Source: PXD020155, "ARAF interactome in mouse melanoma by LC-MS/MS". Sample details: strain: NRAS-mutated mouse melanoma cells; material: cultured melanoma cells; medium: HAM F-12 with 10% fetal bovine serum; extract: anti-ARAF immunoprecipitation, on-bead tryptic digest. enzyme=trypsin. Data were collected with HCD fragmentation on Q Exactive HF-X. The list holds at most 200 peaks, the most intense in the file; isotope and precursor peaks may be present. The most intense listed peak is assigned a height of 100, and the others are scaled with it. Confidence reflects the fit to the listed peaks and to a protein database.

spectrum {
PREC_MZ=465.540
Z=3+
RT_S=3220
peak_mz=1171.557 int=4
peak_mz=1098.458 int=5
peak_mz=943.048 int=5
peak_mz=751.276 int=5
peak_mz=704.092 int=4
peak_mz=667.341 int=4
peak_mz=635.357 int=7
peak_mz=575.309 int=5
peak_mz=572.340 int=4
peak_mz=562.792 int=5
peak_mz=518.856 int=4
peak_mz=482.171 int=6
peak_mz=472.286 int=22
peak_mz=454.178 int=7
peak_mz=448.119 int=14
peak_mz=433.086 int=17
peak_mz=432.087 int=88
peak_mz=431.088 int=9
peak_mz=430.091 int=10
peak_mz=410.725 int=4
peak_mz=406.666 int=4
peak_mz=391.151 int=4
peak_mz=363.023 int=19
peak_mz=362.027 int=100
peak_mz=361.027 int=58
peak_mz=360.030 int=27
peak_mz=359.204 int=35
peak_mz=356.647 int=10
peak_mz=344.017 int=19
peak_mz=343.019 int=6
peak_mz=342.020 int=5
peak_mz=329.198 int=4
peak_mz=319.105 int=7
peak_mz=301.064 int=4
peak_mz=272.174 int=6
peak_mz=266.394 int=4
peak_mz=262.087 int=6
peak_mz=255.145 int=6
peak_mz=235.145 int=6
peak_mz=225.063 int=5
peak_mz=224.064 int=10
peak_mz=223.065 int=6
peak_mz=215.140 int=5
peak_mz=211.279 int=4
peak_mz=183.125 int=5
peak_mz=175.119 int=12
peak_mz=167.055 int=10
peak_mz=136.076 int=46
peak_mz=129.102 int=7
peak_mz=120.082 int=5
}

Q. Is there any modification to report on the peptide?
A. Yes, report oxidation on M2.

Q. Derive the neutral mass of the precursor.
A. 1393.598 Da, the result of (m/z minus 1.00728) times 3.

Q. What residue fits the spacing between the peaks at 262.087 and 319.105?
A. The peaks are 57.018 apart, matching glycine (G) with residue mass 57.021.

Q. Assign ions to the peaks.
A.
m/z 175.119: y1 +R
m/z 272.174: y2 +P
m/z 359.204: y3 +S
m/z 472.286: y4 +I
m/z 635.357: y5 +Y
m/z 262.087: b2 +NM(ox)
m/z 319.105: b3 +G
m/z 482.171: b4 +Y
m/z 255.145: y2-NH3
m/z 454.178: a4
m/z 136.076: imm(Y)

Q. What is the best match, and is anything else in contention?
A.
#1 NM(ox)GYYDYISPR - secure

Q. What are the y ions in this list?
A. y1, y2, y3, y4 and y5.

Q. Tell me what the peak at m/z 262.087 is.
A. mz=262.087; ion=b2; description=the first 2 residues (NM), charge 1+